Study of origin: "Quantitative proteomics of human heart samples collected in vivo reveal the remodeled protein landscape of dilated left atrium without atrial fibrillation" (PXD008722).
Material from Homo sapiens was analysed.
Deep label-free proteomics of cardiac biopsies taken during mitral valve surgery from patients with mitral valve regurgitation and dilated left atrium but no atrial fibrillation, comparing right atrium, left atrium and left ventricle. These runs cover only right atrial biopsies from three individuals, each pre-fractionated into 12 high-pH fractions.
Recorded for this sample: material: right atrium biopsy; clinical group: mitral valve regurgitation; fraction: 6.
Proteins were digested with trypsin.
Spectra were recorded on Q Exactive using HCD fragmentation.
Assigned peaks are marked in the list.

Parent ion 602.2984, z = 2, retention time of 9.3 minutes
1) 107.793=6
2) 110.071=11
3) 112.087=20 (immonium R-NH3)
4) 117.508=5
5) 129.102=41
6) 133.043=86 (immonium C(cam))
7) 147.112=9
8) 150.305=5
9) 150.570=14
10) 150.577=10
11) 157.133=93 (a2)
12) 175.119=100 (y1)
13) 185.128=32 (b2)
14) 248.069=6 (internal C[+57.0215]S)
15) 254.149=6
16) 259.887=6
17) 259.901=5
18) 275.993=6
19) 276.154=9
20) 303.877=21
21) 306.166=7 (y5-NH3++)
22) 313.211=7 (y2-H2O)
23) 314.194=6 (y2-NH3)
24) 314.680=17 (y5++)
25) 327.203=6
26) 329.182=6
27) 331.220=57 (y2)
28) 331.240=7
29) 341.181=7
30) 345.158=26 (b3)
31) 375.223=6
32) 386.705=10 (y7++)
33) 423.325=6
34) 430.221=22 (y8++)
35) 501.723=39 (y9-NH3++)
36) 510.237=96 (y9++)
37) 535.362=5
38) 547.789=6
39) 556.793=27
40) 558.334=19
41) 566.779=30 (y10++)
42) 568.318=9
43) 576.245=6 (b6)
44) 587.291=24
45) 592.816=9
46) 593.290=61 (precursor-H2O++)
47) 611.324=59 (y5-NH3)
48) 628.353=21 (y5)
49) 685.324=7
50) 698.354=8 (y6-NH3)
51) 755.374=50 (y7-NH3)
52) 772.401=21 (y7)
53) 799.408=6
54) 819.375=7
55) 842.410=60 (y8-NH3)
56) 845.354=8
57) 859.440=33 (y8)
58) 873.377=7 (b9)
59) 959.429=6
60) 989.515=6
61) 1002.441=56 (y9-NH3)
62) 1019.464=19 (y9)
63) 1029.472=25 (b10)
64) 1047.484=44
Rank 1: ALC[+57.0215]SGSPAERR
Confidence: secure
Chemical formula: C47H82N18O17S | Theoretical neutral mass: 1202.5826 Da | Intensity explained: 74% | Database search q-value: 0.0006 | Source protein: Thymidine phosphorylase (TYMP, P19971) | Residues: 359-369 | Organism: Homo sapiens | Measured neutral mass: 1202.582 Da | Residues whose order the peaks leave open: G5-S6, P7-E9